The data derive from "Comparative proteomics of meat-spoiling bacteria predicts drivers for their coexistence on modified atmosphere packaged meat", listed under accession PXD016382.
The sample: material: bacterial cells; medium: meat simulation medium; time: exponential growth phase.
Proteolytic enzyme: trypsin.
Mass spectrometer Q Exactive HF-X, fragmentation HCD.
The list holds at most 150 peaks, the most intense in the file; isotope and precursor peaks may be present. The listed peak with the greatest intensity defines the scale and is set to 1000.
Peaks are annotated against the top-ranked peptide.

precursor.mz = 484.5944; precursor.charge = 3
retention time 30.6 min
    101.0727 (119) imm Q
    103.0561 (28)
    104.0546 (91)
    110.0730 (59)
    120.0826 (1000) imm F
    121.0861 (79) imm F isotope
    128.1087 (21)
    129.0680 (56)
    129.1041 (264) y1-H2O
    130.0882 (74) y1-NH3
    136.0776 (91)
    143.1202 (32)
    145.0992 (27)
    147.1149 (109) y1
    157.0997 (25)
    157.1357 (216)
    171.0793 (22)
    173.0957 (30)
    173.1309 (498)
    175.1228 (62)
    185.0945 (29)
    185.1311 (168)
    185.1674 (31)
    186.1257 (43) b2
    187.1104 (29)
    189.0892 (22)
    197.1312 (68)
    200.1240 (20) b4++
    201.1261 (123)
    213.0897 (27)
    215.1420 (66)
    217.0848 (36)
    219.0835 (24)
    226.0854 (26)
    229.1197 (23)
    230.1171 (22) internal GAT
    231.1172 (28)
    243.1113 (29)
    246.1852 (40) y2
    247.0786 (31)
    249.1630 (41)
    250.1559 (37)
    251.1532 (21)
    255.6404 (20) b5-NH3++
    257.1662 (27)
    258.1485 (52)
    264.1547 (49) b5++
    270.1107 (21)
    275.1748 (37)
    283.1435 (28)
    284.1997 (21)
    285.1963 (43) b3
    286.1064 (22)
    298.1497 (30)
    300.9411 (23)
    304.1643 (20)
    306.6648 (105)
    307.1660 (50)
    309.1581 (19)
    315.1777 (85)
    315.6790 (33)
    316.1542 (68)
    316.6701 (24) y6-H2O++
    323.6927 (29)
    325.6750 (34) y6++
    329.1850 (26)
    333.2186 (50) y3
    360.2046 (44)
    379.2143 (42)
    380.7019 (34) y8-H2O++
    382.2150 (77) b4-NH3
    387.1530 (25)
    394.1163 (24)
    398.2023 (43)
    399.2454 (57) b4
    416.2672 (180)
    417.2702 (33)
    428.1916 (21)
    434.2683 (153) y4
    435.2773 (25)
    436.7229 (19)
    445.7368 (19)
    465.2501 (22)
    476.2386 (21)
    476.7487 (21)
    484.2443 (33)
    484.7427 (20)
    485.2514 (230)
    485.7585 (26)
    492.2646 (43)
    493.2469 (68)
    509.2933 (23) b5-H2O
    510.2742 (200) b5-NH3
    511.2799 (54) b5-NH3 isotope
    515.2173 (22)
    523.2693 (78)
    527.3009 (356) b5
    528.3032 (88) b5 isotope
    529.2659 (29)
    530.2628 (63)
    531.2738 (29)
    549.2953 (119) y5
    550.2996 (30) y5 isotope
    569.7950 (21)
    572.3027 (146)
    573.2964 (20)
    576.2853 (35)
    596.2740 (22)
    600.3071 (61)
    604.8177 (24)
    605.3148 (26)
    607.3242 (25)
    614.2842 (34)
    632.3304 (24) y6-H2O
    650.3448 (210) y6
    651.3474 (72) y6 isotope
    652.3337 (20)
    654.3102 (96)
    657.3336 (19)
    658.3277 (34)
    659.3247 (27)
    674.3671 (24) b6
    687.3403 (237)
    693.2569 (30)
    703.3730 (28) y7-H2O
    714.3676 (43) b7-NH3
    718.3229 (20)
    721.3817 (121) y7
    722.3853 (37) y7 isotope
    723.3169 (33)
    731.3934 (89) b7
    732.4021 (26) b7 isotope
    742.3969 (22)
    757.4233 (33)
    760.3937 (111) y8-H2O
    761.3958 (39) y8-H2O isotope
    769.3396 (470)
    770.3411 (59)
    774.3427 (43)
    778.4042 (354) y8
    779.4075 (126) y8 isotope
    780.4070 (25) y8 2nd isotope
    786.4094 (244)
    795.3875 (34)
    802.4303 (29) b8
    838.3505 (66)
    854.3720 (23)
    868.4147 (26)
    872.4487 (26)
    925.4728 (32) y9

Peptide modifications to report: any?
The answer is no.

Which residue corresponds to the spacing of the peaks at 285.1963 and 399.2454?
With a residue mass of 114.0429, asparagine (N) matches the gap of 114.0491.

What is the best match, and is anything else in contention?
KGVNQFGATDTSVK - 99%

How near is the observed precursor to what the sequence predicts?
The mass error is +13.6 ppm, as the calculated m/z is 484.5878.

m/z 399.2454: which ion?
m/z 399.2454 is identified as b4, representing the first 4 residues (KGVN), charge 1+.